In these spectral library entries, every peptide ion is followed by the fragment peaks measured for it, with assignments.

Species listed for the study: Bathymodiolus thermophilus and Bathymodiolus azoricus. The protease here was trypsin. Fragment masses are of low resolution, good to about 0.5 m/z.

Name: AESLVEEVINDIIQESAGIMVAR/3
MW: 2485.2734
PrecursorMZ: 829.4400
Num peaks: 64
345.25 10 y3
415.30 14
469.34 12
476.37 45 y4
487.13 12
527.30 13
589.38 21 y5
646.45 77 y6
701.55 11
717.61 15 y7
744.47 10
745.83 10
758.75 19
766.54 10
767.29 10
791.98 10
795.73 13
796.83 9
804.53 17 y8
806.61 10
810.52 9
811.46 20
812.40 13
815.49 35 y15++
816.64 15
817.55 14
818.67 11
820.20 9
841.81 17
849.63 9
857.44 16 b8
869.58 9
876.29 12
876.98 9
884.39 9
885.51 21 b16++
911.97 59 b17-H2O++
920.92 23
931.83 10
933.29 9
949.68 46 b18++
952.21 9
970.39 26 b9
979.15 14
991.83 10
997.23 11 b19-H2O++
1006.17 100 b19++
1015.14 11
1026.68 10
1035.22 9
1036.04 46
1047.02 11
1055.71 9
1062.63 14 b20-H2O++
1071.38 28
1072.11 19
1112.05 11
1120.96 47 b21++
1121.60 24
1129.33 12
1136.31 9
1156.43 62 b22++
1200.03 18
1425.43 14
Certainty: high

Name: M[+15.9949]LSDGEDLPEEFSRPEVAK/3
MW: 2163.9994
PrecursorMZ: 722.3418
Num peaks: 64
233.19 6 a2
261.17 8 b2
446.28 3 y4
463.35 4
474.37 3
560.53 3
570.50 3
571.47 4
572.44 4
623.26 3
637.29 3
638.44 4
641.47 5
645.05 38 y11++
648.76 4
655.03 4
665.07 21
672.67 4
677.54 4
678.65 4
686.38 3
689.63 6
695.03 10
695.94 4
699.68 4
700.50 7
701.54 83 y12++
702.59 5
703.59 4
704.67 10
705.57 4
707.27 4
708.21 4
710.62 22
711.48 4
713.14 18
713.88 13
714.51 5
759.15 20 y13++
764.19 3 b7
808.55 7
823.44 4 y14++
843.48 3
852.23 33 y15++
853.11 5
870.93 3
894.50 6
895.61 3
900.79 6
909.80 50 y16++
910.59 6
912.41 3
944.29 35
945.14 5
946.80 4
947.56 3
953.00 100 y17++
953.69 85
959.05 8
960.17 3
971.40 23
1001.66 3
1009.70 8
1014.69 4
Certainty: very high

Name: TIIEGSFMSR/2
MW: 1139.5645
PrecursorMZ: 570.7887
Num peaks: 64
187.20 13 a2
215.22 14 b2
262.31 4 y2
328.37 5 b3
393.19 7 y3
427.40 4
457.27 12 b4
461.67 4
463.82 37 y8++
470.25 4
476.06 4
484.54 17
489.63 6
499.75 17
503.44 5
508.30 4
514.25 8
520.50 6
523.11 4
525.10 6
526.03 5
527.44 5
529.67 4
537.58 9
538.57 5
539.48 7
540.40 10 y4
542.50 7
547.37 5
548.19 6
549.48 13
550.83 7
552.37 25
553.39 26
554.47 10
555.81 12
557.09 5
558.12 12
558.80 9
560.28 4
561.18 36
561.89 24 prec-H2O++
562.63 6
627.47 8 y5
681.19 6
683.10 5
684.38 43 y6
704.13 4
730.34 5
732.17 10
733.44 7
734.60 5
740.48 17
741.40 6
746.11 4
771.23 4
813.45 38 y7
853.55 5
854.50 5
880.50 11
881.56 4
908.39 4
926.49 100 y8
927.51 5 y8 13C
Certainty: very high